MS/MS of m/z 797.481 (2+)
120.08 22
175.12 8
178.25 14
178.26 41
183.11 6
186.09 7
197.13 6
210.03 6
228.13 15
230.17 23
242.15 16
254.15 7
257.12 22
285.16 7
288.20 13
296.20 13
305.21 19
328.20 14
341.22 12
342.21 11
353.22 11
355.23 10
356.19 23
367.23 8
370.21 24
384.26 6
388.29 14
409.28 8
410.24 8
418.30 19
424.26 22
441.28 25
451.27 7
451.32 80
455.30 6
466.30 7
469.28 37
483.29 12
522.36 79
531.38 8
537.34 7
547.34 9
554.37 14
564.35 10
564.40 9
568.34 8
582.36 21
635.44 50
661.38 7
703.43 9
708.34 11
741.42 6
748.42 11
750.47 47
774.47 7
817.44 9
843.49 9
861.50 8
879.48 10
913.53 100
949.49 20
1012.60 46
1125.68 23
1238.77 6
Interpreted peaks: {"y1": 451.32, "y2": 522.36, "y3": 635.44, "y4": 750.47, "y5": 913.53, "y6": 1012.60, "y7": 1125.68, "y8": 1238.77, "b3": 228.13, "b4": 285.16, "b5": 356.19, "b6": 469.28, "b7": 582.36, "b6-H2O": 451.27, "b7-H2O": 564.35, "a5": 328.20, "a6": 441.28, "a7": 554.37, "int(GAL)": 242.15, "int(VGAL)": 341.22, "int(GALL)": 355.23, "whole tag": 305.21}
Assignment: GAVGALLVYDIAK[TMTpro]
Match confidence: 99%
Alternative assignments: none
Formula: C68[13C]7H125N15[15N]2O20; Matched intensity: 57%; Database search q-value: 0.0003

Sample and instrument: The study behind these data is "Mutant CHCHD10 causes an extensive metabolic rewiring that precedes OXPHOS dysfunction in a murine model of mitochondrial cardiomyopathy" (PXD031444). Sample organism: Mus musculus. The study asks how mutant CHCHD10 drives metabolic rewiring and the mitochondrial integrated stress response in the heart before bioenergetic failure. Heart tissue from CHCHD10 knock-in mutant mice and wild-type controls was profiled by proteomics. Sample conditions: material: heart. The sample was digested using trypsin. Instrument = Orbitrap Fusion Lumos; fragmentation = HCD.